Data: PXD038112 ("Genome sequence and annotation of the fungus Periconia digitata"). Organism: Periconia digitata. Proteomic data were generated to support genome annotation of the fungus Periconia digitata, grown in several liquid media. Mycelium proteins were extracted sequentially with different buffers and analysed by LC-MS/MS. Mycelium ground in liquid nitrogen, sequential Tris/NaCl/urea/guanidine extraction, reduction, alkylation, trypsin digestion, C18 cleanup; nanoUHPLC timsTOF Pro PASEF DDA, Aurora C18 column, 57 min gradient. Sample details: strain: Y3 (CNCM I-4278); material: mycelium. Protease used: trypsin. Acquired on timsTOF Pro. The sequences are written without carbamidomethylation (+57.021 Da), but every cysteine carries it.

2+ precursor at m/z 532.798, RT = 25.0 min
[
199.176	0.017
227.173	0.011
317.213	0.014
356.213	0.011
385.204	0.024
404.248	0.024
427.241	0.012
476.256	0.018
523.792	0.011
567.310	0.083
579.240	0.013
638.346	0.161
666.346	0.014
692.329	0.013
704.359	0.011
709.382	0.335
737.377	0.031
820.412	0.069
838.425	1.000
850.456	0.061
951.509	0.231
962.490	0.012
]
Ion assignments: 317.21 is y3 +GLK; 404.25 is y4 +S; 567.31 is y5 +Y; 638.35 is y6 +A; 709.38 is y7 +A; 838.43 is y8 +E; 951.51 is y9 +L; 476.26 is y9(2+); 227.17 is b2 +LL; 356.21 is b3 +E; 820.41 is y8-H2O; 199.18 is a2; 523.79 is parent-H2O(2+); 385.20 is LEAA internal
Suggested sequence: LLEAAYSGLK
Chance of being right: 0.99
Calculated mass: 1063.5914 Da | Matched intensity: 92% | Bonds covered: 7 of 9 | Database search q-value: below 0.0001 | Protein match: Malate dehydrogenase (PDIGIT_LOCUS6296, A0A9W4XIV3) | Observed mass: 1063.581 Da | Stretches of unproven order: G8-K10